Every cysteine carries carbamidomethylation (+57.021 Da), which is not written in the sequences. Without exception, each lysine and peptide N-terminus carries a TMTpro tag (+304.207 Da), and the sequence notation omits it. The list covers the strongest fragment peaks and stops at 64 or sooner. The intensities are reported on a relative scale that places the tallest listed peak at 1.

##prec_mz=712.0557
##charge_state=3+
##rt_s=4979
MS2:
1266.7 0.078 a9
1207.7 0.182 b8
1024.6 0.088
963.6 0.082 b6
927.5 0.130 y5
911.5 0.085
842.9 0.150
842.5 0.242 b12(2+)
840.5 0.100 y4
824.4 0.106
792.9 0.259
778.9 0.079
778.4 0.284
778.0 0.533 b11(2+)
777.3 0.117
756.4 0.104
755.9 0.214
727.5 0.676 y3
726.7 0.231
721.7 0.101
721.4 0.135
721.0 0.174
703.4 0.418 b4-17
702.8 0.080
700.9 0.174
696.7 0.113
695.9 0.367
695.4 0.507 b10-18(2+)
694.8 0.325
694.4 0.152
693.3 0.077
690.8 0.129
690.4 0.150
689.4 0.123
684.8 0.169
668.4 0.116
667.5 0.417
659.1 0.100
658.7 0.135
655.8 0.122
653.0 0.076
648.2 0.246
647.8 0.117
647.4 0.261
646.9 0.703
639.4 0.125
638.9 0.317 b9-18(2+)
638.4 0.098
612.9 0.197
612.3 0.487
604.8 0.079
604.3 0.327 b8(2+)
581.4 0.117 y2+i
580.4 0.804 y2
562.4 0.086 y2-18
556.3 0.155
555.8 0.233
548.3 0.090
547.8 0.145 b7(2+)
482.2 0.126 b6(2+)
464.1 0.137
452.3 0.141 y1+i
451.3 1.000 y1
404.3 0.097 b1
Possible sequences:
#1 VTTNQDMLSIM(ox)EK (0.90)
#2 VTTNQDM(ox)LSIMEK (0.10)
Positional isomers that this scan does not fully resolve.
Calculated mass: 2133.1307 Da
Error: +6.8 ppm
Backbone bonds with an ion: 8 of 12
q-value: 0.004
Neutral mass: 2133.145 Da

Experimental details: The sample comes from Macaca mulatta. Sample conditions: run type: fraction series; material: seminal fluid; mixed conditions: pre-THC, moderate THC, heavy THC and post-discontinuation samples plus pooled reference. The enzyme used for digestion was trypsin. Which instrument? Orbitrap Fusion. Fragments were measured at unit resolution, so match them within 0.5 m/z.